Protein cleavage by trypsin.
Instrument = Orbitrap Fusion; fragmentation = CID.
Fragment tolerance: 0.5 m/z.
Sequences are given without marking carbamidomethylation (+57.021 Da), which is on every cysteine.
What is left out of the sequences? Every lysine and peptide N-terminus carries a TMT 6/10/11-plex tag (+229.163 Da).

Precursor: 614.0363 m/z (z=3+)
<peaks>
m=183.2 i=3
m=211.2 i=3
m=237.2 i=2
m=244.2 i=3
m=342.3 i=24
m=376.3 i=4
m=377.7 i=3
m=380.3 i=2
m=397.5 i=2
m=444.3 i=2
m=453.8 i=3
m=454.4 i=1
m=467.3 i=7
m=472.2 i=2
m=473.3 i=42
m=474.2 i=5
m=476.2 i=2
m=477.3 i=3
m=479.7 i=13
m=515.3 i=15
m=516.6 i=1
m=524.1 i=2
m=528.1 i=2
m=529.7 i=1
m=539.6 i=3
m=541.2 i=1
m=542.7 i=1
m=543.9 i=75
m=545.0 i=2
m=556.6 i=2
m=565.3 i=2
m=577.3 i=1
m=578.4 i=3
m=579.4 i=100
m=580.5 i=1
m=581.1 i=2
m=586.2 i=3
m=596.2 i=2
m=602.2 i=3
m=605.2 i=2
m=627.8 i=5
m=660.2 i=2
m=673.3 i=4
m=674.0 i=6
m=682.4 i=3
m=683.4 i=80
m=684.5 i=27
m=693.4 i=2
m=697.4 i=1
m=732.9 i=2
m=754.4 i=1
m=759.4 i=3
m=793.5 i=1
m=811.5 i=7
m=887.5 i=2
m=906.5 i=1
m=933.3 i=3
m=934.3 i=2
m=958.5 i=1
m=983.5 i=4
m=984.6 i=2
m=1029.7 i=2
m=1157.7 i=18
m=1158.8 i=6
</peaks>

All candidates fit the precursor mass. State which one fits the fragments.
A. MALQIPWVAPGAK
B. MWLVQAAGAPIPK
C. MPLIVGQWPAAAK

Best fit: B
In terms of matched b and y ions, the counts are 5 for A, 17 for B and 4 for C.

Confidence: 0.99
Annotation:
- 376.3: y1
- 473.3: y2
- 683.4: y4
- 342.3: y4++
- 377.7: y5++
- 811.5: y6
- 477.3: y8++
- 759.4: b4
- 479.7: b6++
- 515.3: b7++
- 543.9: b8++
- 1157.7: b9
- 579.4: b9++
- 627.8: b10++
- 474.2: y2 13C
- 1158.8: b9 13C